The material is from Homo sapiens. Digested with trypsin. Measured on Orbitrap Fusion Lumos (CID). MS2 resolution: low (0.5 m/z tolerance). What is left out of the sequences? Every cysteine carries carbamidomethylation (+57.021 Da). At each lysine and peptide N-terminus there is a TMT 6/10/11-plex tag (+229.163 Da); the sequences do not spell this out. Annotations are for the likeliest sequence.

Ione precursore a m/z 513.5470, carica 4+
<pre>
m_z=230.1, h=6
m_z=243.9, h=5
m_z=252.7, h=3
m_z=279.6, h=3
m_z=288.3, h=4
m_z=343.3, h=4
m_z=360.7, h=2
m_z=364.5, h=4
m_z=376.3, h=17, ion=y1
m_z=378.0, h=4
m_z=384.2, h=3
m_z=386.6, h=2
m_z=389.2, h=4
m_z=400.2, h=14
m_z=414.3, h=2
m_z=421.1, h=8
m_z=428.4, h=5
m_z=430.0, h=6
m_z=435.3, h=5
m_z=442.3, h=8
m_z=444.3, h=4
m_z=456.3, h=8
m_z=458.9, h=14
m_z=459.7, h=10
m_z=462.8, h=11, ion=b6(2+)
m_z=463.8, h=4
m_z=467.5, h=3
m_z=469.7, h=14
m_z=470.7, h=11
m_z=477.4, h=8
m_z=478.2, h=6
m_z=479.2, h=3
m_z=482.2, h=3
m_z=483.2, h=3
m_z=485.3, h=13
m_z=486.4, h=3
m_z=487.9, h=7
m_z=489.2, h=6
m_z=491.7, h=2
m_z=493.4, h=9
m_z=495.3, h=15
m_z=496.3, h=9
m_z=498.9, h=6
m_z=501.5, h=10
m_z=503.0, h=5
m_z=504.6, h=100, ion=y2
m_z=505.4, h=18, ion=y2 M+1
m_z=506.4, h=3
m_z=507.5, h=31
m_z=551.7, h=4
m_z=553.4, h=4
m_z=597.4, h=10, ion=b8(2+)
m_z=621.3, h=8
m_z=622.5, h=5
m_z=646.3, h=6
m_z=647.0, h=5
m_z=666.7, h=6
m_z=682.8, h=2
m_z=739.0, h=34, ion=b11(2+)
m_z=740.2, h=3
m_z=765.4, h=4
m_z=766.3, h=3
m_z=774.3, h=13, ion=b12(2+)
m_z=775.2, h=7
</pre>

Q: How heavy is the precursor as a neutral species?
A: It is 2050.159 Da, since (m/z − 1.00728) × 4 gives that value.

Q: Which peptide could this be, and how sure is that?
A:
  TFLEGFRLPGEAQK: high, 99%

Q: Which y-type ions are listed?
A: y1 and y2.

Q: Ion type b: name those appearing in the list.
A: b6, b8, b11 and b12.

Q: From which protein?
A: Brefeldin A-inhibited guanine nucleotide-exchange protein 2 (ARFGEF2, Q9Y6D5), residues 728 to 741.